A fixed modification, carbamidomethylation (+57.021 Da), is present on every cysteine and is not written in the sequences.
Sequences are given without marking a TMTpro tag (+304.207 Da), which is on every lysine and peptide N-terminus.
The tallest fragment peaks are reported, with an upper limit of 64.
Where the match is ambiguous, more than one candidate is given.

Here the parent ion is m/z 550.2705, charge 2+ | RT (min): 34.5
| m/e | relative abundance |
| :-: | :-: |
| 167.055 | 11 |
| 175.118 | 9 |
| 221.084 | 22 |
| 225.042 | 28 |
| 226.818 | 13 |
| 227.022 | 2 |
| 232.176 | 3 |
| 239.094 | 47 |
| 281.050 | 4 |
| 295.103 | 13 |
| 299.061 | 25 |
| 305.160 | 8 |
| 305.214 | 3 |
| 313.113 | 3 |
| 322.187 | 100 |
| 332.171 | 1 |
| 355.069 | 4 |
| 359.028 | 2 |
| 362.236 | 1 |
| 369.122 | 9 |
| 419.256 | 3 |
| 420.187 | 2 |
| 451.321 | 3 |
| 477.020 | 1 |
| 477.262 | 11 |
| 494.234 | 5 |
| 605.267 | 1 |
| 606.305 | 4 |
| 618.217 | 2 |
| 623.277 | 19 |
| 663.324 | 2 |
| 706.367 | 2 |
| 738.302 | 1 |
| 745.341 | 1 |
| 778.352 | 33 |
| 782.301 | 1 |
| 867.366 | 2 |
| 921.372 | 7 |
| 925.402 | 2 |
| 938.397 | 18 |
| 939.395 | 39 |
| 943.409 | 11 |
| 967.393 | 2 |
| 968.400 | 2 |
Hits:
  GDEGDFR (confident, 99%)
Formula: C40[13C]7H71N11[15N]2O17
Monoisotopic mass: 1098.5266 Da
Share of listed intensity explained: 41%
Bonds covered: 6 of 6
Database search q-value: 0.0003
Neutral mass: 1098.526 Da
Residues the ladder does not order: none
Fragment ions: 175.118 is y1, 305.160 is y2-17, 305.214 is cleaved tag, 322.187 is y2, 362.236 is b1, 420.187 is y3-17, 477.262 is b2, 494.234 is y4, 605.267 is y5-18, 606.305 is b3, 623.277 is y5, 663.324 is b4, 738.302 is y6, 778.352 is b5

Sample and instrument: Peptides were produced with trypsin as the protease. Which instrument? Orbitrap Fusion Lumos.